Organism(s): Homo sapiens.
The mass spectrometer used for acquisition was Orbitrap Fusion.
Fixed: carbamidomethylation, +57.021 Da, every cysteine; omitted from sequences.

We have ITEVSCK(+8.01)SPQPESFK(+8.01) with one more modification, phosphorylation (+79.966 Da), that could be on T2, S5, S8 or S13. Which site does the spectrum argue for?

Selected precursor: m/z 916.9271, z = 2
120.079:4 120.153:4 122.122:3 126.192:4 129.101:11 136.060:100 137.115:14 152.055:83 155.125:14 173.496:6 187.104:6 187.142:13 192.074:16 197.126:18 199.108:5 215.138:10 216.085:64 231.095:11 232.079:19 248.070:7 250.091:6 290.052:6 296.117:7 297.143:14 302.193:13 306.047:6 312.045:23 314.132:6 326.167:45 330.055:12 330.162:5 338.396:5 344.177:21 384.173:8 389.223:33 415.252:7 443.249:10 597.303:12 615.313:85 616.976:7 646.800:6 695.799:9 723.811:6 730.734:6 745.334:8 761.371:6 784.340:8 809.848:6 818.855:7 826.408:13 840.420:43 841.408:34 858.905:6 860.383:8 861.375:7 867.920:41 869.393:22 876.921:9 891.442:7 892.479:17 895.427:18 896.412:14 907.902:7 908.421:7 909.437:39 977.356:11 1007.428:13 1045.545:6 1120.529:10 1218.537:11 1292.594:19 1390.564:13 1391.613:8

Site assignment: S8 (ITEVSCK(+8.01)S(+79.97)PQPESFK(+8.01)). Judged by b7 at 826.408 and y8 at 1007.428, the fit is to S8 and not to S5. The fragment evidence, y3 at 389.223, y5 at 615.313 and y7 at 840.420, agrees with S8 but not with S13. The ion evidence from b3 at 344.177, b7 at 826.408 and y8 at 1007.428 matches a modified S8 and not a modification on T2.

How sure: 99%
Fragment annotation: 155.125 y1, 302.193 y2, 389.223 y3, 615.313 y5, 840.420 y7, 1007.428 y8, 1390.564 y11, 695.799 y11^2, 745.334 y12^2, 809.848 y13^2, 860.383 y14^2, 215.138 b2, 344.177 b3, 443.249 b4, 826.408 b7, 1218.537 b10, 137.115 y1-H2O, 597.303 y5-H2O, 909.437 y8-H3PO4, 1045.545 y9-H3PO4, 1292.594 y11-H3PO4, 646.800 y11-H3PO4^2, 197.126 b2-H2O, 326.167 b3-H2O, 895.427 b8-H3PO4, 1120.529 b10-H3PO4, 187.142 a2, 415.252 a4, 867.920 parent-H3PO4^2, 907.902 parent-H2O^2, 908.421 parent-NH3^2, 187.104 int(VS), 231.095 int(TE), 248.070 int(SC), 296.117 int(PES-H2O), 297.143 int(CK(+8.01)), 314.132 int(PES), 330.162 int(TEV), 384.173 int(SCK(+8.01)), 120.079 immonium F